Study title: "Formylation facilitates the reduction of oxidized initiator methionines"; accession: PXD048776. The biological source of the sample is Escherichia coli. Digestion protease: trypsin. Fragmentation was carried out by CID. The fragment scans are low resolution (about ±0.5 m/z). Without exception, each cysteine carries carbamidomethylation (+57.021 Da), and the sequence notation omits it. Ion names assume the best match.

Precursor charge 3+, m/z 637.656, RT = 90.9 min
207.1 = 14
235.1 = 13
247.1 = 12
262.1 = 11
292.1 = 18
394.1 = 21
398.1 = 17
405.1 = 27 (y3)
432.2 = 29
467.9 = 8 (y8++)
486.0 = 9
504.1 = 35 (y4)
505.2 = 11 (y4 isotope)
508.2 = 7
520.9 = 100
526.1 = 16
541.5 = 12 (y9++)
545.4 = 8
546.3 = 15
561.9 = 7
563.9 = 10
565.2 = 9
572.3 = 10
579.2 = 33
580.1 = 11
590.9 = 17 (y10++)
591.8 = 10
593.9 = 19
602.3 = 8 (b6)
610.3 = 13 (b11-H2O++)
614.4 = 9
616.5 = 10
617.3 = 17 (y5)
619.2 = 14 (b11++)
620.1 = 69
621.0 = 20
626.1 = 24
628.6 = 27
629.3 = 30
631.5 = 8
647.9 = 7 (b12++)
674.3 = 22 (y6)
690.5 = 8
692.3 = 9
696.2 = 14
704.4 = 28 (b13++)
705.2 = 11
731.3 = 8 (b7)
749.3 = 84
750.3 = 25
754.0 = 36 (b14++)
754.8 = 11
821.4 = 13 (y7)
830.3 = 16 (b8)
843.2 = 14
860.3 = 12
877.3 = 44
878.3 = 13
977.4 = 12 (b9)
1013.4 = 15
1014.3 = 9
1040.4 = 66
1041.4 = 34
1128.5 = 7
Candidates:
  VTTENGEVFLM(ox)GLVTER (probable)
Mods: oxidation on M11
Matched intensity: 24%
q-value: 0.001
Taxon: Escherichia coli
Measured neutral mass: 1909.946 Da